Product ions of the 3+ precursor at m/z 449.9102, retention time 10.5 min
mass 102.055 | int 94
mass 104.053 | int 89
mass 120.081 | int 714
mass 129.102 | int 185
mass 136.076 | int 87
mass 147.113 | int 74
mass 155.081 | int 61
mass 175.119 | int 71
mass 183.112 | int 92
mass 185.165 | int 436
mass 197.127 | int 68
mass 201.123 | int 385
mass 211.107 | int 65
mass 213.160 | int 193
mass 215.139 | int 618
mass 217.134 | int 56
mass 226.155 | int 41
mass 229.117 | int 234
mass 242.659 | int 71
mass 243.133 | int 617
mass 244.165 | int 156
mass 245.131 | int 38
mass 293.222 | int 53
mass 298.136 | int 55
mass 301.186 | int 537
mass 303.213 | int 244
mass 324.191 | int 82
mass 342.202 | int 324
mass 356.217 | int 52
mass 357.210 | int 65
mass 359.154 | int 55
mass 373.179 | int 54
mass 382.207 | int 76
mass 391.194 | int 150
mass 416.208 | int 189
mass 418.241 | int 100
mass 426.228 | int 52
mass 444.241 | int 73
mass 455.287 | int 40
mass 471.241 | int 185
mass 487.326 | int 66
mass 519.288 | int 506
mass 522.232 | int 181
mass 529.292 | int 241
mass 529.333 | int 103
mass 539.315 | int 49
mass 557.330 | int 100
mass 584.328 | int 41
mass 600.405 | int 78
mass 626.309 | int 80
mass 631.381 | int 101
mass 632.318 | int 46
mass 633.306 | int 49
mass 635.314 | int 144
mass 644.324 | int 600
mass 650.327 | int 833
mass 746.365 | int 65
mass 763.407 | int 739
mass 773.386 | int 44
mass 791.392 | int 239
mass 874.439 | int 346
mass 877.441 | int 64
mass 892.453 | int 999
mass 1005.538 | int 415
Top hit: LKDSLFDLDGPK, probability 50%; or LKDSLFDIDGPK, probability 50%
Mass alone cannot separate the I and L versions.
Neutral mass: 1346.709 Da
Assigned peaks (first sequence):
imm. F 120.08
y1-H2O 129.10
y1 147.11
y2-H2O 226.16
y2 244.17
y3 301.19
b3 357.21
y4 416.21
b4 444.24
y5 529.29
a5 529.33
b5-H2O 539.32
b5 557.33
y6-H2O 626.31
y6 644.32
y7-H2O 773.39
y7 791.39

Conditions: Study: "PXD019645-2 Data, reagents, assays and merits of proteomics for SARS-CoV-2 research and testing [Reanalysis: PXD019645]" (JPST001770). The enzyme used for digestion was trypsin. Acquisition was done on Orbitrap Fusion Lumos.